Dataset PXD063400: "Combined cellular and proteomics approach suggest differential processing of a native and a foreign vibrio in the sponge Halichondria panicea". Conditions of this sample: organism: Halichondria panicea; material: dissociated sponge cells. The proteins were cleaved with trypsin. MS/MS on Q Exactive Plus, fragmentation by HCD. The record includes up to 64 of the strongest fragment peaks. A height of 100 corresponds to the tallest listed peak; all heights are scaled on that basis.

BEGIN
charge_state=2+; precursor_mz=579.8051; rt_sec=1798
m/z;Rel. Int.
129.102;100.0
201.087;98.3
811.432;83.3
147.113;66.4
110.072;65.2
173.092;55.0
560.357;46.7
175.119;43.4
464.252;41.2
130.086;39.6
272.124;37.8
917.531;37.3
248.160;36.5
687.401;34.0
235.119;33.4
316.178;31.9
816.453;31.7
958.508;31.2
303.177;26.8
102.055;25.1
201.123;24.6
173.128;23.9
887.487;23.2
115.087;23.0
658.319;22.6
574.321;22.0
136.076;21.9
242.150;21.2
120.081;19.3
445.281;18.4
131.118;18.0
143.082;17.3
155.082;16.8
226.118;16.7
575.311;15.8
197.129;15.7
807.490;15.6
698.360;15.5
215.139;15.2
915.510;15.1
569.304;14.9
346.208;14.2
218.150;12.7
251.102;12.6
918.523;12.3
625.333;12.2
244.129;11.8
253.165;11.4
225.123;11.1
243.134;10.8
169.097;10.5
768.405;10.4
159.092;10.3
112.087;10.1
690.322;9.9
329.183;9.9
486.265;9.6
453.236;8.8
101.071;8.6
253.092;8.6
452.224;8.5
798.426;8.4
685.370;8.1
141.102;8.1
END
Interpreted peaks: y1 = 147.113 | y2 = 218.150 | y3 = 346.208 | y5 = 574.321 | y6 = 687.401 | y7 = 816.453 | y8 = 887.487 | b2 = 201.087 | b3 = 272.124 | y1-H2O = 129.102 | y1-NH3 = 130.086 | y2-NH3 = 201.123 | y3-NH3 = 329.183 | y7-H2O = 798.426 | a2 = 173.092 | a3 = 244.129 | Q immonium = 101.071 | E immonium = 102.055
Top candidate: AQ(deam)AAEIVEQAK
Match probability: 98%
PTMs: deamidation on Q2; Molecular formula: C49H83N13O19; Bonds covered: 8 of 10; Order taken from the database: A1-Q2, V7-E8